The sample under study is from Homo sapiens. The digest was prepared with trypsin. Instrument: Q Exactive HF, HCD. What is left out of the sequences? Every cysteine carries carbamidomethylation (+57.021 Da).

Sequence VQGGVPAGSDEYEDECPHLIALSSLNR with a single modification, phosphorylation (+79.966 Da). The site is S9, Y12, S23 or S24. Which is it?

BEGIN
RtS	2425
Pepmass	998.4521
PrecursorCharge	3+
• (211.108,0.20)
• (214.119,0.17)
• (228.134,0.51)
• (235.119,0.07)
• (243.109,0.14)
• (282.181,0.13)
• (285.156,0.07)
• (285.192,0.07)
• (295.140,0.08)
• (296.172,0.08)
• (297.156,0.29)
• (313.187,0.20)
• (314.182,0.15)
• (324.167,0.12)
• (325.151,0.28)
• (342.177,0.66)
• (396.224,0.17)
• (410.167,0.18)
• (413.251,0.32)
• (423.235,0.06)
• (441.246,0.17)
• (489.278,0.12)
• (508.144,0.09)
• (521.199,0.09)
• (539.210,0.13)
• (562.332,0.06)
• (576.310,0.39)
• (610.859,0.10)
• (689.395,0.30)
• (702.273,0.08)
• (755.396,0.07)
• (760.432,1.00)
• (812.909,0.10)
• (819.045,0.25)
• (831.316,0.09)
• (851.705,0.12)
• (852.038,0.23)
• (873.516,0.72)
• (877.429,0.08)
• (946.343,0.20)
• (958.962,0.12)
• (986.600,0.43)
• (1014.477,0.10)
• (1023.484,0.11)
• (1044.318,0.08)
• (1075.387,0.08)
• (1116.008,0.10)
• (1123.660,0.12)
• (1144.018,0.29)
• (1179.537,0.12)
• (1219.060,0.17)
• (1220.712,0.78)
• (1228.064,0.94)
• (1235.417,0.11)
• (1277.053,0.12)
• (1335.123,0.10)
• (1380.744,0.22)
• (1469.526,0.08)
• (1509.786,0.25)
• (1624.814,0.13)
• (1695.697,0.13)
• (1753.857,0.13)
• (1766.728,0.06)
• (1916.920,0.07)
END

Localized to S9: VQGGVPAGS(+79.97)DEYEDECPHLIALSSLNR. Take y16^2+ at 958.962, y17^2+ at 1023.484 and y16 at 1916.920: this evidence fits S9 and not Y12. The observation of y7 at 760.432, y8 at 873.516 and y11 at 1220.712 is consistent with S9 and inconsistent with S23. Localization to S9 is in line with y7 at 760.432, y8 at 873.516 and y11 at 1220.712; localization to S24 is not.

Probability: 99%
Identified fragments:
b2-17: 211.108
int(GGV): 214.119
b2: 228.134
int(PH): 235.119
int(QGG): 243.109
b3: 285.156
a4: 314.182
b4-18: 324.167
b4-17: 325.151
b4: 342.177
a5: 413.251
b5-18: 423.235
b5: 441.246
y4: 489.278
int(PAGS(+79.97)D): 508.144
y10^2+: 562.332
y5: 576.310
y11^2+: 610.859
y6: 689.395
y13^2+: 755.396
y7: 760.432
y14^2+: 812.909
y8: 873.516
y15^2+: 877.429
y16^2+: 958.962
y9: 986.600
y17-18^2+: 1014.477
y17^2+: 1023.484
y10: 1123.660
y20-98^2+: 1144.018
y21-98^2+: 1179.537
y11: 1220.712
y22-98^2+: 1228.064
y22^2+: 1277.053
y12: 1380.744
y13: 1509.786
y14: 1624.814
y15: 1753.857
y16: 1916.920